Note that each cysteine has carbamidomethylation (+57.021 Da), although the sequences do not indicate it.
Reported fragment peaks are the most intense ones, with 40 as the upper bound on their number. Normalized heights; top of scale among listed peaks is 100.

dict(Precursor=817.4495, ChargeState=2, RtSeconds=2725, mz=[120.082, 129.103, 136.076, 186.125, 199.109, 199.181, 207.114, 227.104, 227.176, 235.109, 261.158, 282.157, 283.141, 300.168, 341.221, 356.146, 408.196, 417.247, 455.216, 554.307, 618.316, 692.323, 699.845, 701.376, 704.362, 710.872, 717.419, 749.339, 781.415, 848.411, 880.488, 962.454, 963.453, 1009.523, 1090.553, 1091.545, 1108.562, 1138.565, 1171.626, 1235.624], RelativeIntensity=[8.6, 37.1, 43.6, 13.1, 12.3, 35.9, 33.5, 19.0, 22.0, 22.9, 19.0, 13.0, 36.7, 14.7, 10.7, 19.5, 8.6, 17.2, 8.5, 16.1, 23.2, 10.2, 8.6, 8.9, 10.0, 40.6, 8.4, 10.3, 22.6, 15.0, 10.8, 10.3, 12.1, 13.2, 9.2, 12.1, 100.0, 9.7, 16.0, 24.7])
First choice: LINGKPFYFHGVNK
Confidence: very high, 99%
Modifications: none
Formula: C79H116N20O18
Theoretical neutral mass: 1632.8776 Da
Intensity explained: 49%
Bonds covered: 7 of 13
Neutral mass: 1632.884 Da
Order not shown by the fragments: G4-K5, P6-Y8, G11-V12, N13-K14
Peaks accounted for:
| m/z | ion |
|---|---|
| 261.158 | y2 |
| 417.247 | y4 |
| 554.307 | y5 |
| 701.376 | y6 |
| 1108.562 | y9 |
| 704.362 | y12^2 |
| 227.176 | b2 |
| 341.221 | b3 |
| 129.103 | y1-18 |
| 1091.545 | y9-17 |
| 199.181 | a2 |
| 300.168 | internal NGK |
| 408.196 | internal PFY |
| 692.323 | internal PFYFH |
| 749.339 | internal PFYFHG |
| 120.082 | F immonium |
| 136.076 | Y immonium |

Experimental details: Species sampled: Homo sapiens. Fragment ions were generated by HCD.